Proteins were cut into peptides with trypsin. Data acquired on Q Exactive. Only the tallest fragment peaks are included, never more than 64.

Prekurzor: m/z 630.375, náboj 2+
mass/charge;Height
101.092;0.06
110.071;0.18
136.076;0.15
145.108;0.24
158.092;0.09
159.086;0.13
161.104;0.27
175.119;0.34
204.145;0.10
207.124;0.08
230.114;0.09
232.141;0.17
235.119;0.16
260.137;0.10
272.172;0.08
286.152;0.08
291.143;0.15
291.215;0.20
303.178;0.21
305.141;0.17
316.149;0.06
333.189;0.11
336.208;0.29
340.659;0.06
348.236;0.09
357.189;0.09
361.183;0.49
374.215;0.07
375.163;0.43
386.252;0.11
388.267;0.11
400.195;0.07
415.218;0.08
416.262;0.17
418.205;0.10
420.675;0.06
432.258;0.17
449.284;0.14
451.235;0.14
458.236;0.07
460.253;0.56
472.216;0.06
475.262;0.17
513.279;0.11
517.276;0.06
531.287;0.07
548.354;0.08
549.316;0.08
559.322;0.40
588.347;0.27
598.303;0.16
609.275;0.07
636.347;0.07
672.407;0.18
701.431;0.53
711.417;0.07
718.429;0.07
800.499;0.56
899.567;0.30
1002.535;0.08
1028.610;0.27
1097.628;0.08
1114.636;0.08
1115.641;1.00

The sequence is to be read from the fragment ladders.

The precursor has m/z 630.375 and charge 2+, which gives a neutral mass of 1258.735 Da.

y ladder as read from the C-terminus, with water plus a proton (19.018) as the base:
y1 175.119: +156.101 = R
y(n) 303.178: +128.059 = a gap (could be Q, or A + G, in either order)
y(n) 374.215: +71.037 = A
y(n) 475.262: +101.047 = T
y(n) 588.347: +113.085 = L/I
y(n) 701.431: +113.084 = L/I
y(n) 800.499: +99.068 = V
y(n) 899.567: +99.068 = V
y(n) 1028.610: +129.043 = E
Final y -> MH+: 231.13 = S with the terminal +144.10

The b series is read from the N-terminus and starts from a proton (1.007):
b1 232.141: +231.134 = S with the terminal +144.10
b2 361.183: +129.042 = E
b3 460.253: +99.070 = V
b4 559.322: +99.069 = V
b5 672.407: +113.085 = L/I

So far the sequence reads [+144.1021]-SEVVLLTA<gap 128.059>R, with masses in place of the unread parts. Mass does not tell L from I, so L stands for either.

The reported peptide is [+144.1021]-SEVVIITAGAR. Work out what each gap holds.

GA weighs 128.059, for the gap of 128.059.
Whole peptide: calculated 1258.737 Da, measured 1258.735.

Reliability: 0.99
Peak identities: 800.499 -> y8, 460.253 -> b3, 701.431 -> y7, 361.183 -> b2, 559.322 -> b4, 175.119 -> y1, 899.567 -> y9, 588.347 -> y6, 1028.610 -> y10, 145.108 -> cleaved tag, 303.178 -> y3, 672.407 -> b5, 232.141 -> b1, 432.258 -> a3, 475.262 -> y5, 333.189 -> a2, 204.145 -> a1, 158.092 -> y1-NH3, 230.114 -> internal TAG, 357.189 -> y4-NH3, 286.152 -> y3-NH3, 458.236 -> y5-NH3, 374.215 -> y4